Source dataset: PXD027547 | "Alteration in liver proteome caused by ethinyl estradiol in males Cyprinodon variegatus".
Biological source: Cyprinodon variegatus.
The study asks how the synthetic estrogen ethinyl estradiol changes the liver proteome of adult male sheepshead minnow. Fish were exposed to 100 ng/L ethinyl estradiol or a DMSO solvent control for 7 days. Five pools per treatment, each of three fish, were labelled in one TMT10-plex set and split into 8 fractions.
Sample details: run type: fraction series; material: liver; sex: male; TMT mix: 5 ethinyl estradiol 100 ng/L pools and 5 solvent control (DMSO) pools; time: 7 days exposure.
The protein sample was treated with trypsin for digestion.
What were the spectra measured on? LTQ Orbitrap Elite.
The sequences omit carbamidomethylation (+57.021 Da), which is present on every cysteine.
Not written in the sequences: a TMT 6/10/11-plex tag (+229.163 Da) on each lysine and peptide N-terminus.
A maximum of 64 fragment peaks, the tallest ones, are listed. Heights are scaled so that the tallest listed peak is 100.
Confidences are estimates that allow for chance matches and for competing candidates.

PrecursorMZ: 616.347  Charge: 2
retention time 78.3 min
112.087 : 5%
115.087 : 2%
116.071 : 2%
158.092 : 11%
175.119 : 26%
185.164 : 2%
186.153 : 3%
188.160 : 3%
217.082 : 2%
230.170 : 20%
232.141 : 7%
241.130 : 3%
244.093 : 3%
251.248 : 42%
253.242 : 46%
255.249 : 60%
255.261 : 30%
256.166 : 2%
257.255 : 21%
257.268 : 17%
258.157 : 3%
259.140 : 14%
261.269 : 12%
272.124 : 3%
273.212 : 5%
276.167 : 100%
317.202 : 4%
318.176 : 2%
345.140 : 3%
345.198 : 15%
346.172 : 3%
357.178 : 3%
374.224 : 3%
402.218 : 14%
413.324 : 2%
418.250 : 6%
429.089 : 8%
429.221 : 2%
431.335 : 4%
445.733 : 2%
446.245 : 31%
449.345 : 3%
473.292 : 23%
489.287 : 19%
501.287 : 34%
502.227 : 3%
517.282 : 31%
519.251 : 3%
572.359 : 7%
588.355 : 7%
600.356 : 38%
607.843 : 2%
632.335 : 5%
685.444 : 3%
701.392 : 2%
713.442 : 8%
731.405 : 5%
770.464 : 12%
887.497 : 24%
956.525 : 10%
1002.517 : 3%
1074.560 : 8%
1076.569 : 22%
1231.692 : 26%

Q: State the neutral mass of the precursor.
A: It comes to 1230.679 Da, via (m/z − 1.00728) × 2.

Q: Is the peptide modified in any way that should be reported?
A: The answer is no.

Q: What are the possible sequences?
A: DGVVLGADTR (almost certain, 99%)

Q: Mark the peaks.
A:
- 112.09: immonium R-NH3
- 158.09: y1-NH3
- 175.12: y1
- 217.08: int. DT
- 230.17: intact tag
- 244.09: int. GAD
- 256.17: int. GVV
- 258.16: y2-H2O
- 259.14: y2-NH3
- 276.17: y2
- 317.20: a1
- 345.14: int. GADT
- 345.20: b1
- 357.18: int. LGAD
- 374.22: a2
- 402.22: b2
- 473.29: a3
- 501.29: b3
- 502.23: y5-NH3
- 519.25: y5
- 572.36: a4
- 600.36: b4
- 632.34: y6
- 685.44: a5
- 713.44: b5
- 731.41: y7
- 770.46: b6
- 887.50: y9
- 956.53: b8
- 1231.69: prec